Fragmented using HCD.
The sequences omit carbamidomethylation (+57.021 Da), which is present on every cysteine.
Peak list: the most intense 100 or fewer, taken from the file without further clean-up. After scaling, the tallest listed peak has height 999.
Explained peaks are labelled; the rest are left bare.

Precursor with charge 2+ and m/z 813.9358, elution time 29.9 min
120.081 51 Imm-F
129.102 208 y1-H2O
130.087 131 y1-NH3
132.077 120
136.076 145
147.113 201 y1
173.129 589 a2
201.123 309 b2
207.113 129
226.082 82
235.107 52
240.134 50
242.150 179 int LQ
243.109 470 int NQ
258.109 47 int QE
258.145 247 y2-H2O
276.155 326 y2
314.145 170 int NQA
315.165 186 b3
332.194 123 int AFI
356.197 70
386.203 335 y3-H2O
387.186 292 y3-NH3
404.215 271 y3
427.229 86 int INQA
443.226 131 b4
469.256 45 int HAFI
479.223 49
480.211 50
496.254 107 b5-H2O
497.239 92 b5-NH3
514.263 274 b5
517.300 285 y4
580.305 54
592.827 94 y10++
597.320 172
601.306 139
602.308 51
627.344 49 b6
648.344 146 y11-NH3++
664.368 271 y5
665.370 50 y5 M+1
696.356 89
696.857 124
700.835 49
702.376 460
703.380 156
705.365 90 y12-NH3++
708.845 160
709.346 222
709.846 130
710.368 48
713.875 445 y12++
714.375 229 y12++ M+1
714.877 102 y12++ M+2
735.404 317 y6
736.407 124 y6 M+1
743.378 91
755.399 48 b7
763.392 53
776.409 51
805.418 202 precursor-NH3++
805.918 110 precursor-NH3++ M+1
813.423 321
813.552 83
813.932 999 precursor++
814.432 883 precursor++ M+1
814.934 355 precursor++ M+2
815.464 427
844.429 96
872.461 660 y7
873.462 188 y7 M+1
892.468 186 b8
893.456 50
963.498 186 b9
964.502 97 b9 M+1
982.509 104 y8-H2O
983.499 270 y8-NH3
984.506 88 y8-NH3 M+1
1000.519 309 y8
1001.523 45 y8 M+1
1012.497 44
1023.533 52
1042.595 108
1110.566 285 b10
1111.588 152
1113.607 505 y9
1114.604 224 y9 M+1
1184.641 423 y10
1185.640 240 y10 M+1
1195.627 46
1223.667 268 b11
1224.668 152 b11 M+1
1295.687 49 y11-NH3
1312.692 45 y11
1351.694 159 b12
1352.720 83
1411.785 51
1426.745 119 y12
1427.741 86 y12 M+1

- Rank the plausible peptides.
  SINQALQHAFIQEK
Match probability: 0.99
Next best: none